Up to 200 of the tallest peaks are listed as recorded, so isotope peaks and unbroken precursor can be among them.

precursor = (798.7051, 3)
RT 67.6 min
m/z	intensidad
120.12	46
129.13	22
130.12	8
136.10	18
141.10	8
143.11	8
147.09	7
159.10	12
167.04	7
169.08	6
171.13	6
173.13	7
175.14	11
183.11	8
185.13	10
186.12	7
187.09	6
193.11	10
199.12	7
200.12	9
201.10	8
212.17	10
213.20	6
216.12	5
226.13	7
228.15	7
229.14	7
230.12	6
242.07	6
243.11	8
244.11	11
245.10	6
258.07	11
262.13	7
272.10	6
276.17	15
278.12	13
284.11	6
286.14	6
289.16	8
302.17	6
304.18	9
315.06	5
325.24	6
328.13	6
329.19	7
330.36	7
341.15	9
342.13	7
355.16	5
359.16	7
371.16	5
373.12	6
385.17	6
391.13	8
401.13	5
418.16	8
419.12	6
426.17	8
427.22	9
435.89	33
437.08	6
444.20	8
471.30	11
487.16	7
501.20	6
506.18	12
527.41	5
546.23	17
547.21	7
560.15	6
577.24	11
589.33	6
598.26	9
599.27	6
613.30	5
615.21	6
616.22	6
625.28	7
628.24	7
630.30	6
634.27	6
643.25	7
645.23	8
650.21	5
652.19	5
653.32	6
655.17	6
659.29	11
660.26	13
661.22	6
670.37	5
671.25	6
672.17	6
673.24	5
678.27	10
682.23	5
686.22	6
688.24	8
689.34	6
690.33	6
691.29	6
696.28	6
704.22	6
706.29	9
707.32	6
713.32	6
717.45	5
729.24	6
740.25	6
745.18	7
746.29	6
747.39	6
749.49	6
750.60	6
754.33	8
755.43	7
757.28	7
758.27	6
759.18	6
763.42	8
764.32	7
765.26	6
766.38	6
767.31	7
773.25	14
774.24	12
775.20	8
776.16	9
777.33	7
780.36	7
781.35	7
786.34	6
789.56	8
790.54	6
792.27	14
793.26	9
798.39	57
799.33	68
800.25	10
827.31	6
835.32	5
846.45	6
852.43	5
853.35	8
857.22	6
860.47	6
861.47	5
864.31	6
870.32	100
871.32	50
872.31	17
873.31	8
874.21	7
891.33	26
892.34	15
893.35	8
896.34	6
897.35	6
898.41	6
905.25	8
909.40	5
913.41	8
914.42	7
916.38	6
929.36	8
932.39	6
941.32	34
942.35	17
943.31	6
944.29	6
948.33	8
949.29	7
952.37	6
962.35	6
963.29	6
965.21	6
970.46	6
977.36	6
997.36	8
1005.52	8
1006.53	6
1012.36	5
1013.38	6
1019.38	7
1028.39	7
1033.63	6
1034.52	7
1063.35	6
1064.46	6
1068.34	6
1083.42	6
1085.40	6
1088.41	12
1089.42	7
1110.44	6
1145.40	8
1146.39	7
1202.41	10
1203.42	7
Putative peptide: [Carbamidomethyl]-YGIDATNVGDEGGFAPNIQENR, probability 0.65
Neutral mass: 2393.093 Da
Identified fragments: 120.12 is imm(F), 136.10 is imm(Y), 175.14 is y1, 193.11 is a1, 278.12 is b2, 289.16 is y2, 391.13 is b3, 418.16 is y3, 435.89 is y7(2+), 471.30 is y8(2+), 506.18 is b4, 546.23 is y4, 547.21 is y4 iso1, 577.24 is b5, 659.29 is y5, 660.26 is b6-18, 661.22 is b6-18 iso1, 678.27 is b6, 773.25 is y6, 792.27 is b7, 793.26 is b7 iso1, 853.35 is y7-17, 870.32 is y7, 871.32 is y7 iso1, 891.33 is b8, 892.34 is b8 iso1, 941.32 is y8, 942.35 is y8 iso1, 948.33 is b9, 1063.35 is b10, 1088.41 is y9, 1089.42 is y9 iso1, 1145.40 is y10, 1146.39 is y10 iso1, 1202.41 is y11, 1203.42 is y11 iso1

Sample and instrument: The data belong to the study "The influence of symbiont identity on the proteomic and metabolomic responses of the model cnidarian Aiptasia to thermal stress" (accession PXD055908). The analysed material came from Exaiptasia diaphana. Sample details: material: host tissue fraction (symbionts removed). Digestion enzyme: trypsin. Spectra from Orbitrap Fusion Lumos, fragmentation method HCD. Expect fragment mass errors of up to 0.5 m/z.